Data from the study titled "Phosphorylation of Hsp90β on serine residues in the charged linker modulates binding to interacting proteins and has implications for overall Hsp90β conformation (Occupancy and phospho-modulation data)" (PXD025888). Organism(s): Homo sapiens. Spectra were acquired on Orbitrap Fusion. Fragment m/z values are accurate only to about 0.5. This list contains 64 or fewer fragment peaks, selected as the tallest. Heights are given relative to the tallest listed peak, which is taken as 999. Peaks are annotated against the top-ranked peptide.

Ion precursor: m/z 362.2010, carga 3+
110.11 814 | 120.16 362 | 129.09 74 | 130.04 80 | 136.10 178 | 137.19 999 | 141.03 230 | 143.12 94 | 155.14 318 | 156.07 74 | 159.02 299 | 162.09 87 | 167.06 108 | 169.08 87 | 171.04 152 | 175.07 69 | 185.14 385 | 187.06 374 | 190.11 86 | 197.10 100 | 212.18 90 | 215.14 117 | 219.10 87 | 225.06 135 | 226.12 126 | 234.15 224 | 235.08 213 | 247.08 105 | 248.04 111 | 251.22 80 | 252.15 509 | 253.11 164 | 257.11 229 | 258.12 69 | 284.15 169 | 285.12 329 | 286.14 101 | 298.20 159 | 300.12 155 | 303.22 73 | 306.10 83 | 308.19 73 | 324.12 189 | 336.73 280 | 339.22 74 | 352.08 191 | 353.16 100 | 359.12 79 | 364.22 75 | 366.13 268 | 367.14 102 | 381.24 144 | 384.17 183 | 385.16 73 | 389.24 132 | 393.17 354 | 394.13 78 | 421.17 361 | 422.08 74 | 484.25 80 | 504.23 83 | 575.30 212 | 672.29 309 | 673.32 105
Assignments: 155.14 (y1), 252.15 (y2), 389.24 (y3), 504.23 (y4), 575.30 (y5), 672.29 (y6), 336.73 (y6²⁺), 393.17 (y7²⁺), 171.04 (b2), 300.12 (b3), 137.19 (y1-H2O), 234.15 (y2-H2O), 143.12 (a2), 110.11 (immonium H), 673.32 (y6 iso1)
Hits:
  LGELPADHPK[Label:13C(6)15N(2)], 99%
Modified residues: a heavy SILAC label on K10
Elemental formula: C42[13C]6H77N11[15N]2O15
Monoisotopic mass: 1083.5804 Da
Observed mass: 1083.581 Da
Residues the ladder does not order: L1-G2